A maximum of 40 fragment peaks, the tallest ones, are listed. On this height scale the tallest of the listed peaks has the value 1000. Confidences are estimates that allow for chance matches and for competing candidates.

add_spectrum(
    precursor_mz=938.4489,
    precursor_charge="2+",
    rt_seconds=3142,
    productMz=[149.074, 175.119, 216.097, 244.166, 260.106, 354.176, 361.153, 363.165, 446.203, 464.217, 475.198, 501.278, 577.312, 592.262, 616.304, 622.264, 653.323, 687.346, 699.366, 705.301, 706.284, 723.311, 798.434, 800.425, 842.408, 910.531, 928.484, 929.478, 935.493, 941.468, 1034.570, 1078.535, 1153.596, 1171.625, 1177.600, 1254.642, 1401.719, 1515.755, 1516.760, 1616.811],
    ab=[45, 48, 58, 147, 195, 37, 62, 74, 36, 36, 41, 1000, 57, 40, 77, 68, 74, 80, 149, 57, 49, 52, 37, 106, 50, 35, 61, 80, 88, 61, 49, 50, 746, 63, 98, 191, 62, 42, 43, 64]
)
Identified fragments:
y1 +R: 175.12
y5: 501.28
y6 +D: 616.30
y7 +A: 687.35
y8 +L: 800.43
y9 +Q: 928.48
y11 +PQ: 1153.60
y12 +T: 1254.64
y13 +F: 1401.72
y14 +N: 1515.76
y15 +T: 1616.81
b2 +MQ: 260.11
b3 +T: 361.15
b4 +N: 475.20
b5 +F: 622.26
b6 +T: 723.31
b6-18: 705.30
b6-17: 706.28
int(TN): 216.10
int(PQQ): 354.18
int(TNF): 363.17
int(TNFT): 464.22
int(PQQLAD): 653.32
y14 isotope: 1516.76
Assignment: MQTNFTPQQLADPGTAR
Reliability: 90%
Mods: none | Backbone bonds with an ion: 11 of 16 | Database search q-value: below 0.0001 | Source protein: Glycolate oxidase iron-sulfur subunit (Pden_4397, A1BAB7) | Order not fixed by the main ion series: M1-Q2, P7-Q8, P13-A16

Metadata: Species sampled: Paracoccus denitrificans SD1. Sample details: material: cells. The protein sample was treated with trypsin for digestion. Note that the data were acquired on Orbitrap Exploris 480 with HCD fragmentation.